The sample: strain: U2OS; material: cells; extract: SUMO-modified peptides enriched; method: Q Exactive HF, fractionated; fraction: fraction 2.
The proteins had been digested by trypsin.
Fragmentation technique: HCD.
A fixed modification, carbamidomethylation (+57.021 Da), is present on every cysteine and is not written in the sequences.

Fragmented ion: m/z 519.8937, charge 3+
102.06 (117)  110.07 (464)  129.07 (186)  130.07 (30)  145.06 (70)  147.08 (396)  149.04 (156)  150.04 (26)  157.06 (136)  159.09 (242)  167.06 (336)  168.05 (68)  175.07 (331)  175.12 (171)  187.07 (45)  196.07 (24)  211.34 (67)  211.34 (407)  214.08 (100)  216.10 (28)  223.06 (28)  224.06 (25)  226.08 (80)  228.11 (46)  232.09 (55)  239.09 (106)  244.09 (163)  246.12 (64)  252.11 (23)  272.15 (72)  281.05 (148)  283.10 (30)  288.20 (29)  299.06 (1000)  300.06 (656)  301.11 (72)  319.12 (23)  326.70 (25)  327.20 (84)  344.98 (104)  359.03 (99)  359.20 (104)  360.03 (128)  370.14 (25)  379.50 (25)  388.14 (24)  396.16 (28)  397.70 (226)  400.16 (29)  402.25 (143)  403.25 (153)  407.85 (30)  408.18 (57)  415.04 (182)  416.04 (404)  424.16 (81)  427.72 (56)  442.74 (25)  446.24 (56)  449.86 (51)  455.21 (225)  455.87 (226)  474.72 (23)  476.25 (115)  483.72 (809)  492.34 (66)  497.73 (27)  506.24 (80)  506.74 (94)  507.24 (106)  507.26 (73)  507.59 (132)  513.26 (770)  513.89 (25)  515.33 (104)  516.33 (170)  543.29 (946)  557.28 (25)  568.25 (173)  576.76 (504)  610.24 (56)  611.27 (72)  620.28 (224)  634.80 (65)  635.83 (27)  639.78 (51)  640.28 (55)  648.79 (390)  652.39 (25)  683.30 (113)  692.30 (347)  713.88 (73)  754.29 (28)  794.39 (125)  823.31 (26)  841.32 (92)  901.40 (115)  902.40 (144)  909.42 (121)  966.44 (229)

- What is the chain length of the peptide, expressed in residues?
  Residues: 16.

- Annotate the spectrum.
  immonium H	110.07
internal-SG	145.06
a2	147.08
b2-H2O	157.06
immonium W	159.09
b2	175.07
y1	175.12
internal-SSG-H2O	214.08
internal-SSG	232.09
b3-H2O	244.09
internal-GGH	252.11
y5 2+	272.15
b4-H2O	301.11
b4	319.12
y3	359.20
b5-H2O	388.14
y8 2+	397.70
y4	446.24
y9 2+	455.21
y10-H2O 2+	474.72
y10 2+	483.72
p-H2O 3+	513.89
y5	543.29
y11-NH3 2+	568.25
y11 2+	576.76
y12-H2O 2+	611.27
y12 2+	620.28
y13-H2O 2+	639.78
y13-H2O 2+ isotope	640.28
y13 2+	648.79
y14-H2O 2+	683.30
y14 2+	692.30
y8	794.39
y9	909.42
y10	966.44

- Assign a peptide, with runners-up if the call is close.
  SSSGSWGN(+0.98)GGHPSPSR (confident, 99%)

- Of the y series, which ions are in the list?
  y1, y3, y4, y5, y8, y9, y10, y11, y12, y13 and y14.

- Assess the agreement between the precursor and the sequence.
  With a calculated m/z of 519.8941, the error comes to -0.7 ppm.

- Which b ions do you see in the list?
  b2 and b4.

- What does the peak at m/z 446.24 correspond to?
  m/z 446.24 represents y4, namely the last 4 residues (SPSR), charge 1+.